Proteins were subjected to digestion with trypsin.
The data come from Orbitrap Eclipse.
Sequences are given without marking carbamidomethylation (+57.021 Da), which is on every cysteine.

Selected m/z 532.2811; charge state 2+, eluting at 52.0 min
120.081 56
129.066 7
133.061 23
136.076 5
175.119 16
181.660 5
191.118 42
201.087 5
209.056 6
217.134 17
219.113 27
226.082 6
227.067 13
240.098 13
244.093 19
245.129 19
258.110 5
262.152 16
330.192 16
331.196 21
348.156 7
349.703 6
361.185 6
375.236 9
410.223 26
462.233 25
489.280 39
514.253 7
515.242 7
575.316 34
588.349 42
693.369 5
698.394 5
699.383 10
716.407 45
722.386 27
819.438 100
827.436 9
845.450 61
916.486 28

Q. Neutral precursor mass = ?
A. 1062.548 Da [(m/z − 1.00728) × 2].

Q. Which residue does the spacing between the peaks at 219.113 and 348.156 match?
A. gap=129.043; residue=glutamate (E); residue mass=129.043

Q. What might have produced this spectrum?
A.
1. FAEQVNISR (prob. 0.99)

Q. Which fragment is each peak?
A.
845.450: y7
120.081: imm(F)
716.407: y6
588.349: y5
191.118: a2
489.280: y4
916.486: y8
219.113: b2
175.119: y1
262.152: y2
240.098: int EQ-H2O
699.383: y6-NH3
827.436: y7-H2O
375.236: y3
348.156: b3
349.703: y6-H2O++
201.087: int AE
258.110: int EQ
698.394: y6-H2O

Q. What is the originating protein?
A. Probable conserved transmembrane protein (Rv0180c, O07424), residues 257 to 265.